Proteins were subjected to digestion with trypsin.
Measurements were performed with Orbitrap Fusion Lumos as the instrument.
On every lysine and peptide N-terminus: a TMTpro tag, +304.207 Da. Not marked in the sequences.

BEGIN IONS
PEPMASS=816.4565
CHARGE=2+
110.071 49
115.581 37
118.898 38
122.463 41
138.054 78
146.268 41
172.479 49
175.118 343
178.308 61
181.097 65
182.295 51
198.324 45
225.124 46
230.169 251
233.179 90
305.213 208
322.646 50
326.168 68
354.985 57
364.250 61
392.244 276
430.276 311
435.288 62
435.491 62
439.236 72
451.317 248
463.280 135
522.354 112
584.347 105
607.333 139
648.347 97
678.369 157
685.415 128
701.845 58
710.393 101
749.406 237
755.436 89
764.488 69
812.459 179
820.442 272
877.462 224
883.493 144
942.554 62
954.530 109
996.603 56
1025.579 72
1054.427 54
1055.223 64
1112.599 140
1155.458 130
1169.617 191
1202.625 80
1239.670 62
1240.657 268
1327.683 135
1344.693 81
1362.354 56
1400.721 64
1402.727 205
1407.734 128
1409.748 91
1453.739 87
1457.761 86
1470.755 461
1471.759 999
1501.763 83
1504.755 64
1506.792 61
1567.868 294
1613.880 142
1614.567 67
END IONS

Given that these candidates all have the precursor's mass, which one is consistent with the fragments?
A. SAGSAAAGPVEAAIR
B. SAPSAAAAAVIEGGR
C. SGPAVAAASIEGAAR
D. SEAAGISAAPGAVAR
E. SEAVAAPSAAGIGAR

Option A. b and y ions matched in the spectrum: 18 for A, 5 for B, 3 for C, 3 for D and 3 for E.

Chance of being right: 0.99
Fragment matches:
| m/z | ion |
|---|---|
| 175.118 | y1 |
| 430.276 | y4 |
| 755.436 | y7 |
| 812.459 | y8 |
| 883.493 | y9 |
| 954.530 | y10 |
| 1112.599 | y12 |
| 1169.617 | y13 |
| 1240.657 | y14 |
| 392.244 | b1 |
| 463.280 | b2 |
| 607.333 | b4 |
| 678.369 | b5 |
| 749.406 | b6 |
| 820.442 | b7 |
| 877.462 | b8 |
| 1202.625 | b11 |
| 1344.693 | b13 |
| 364.250 | a1 |
| 435.288 | a2 |
| 326.168 | internal PVE |
| 305.213 | whole tag |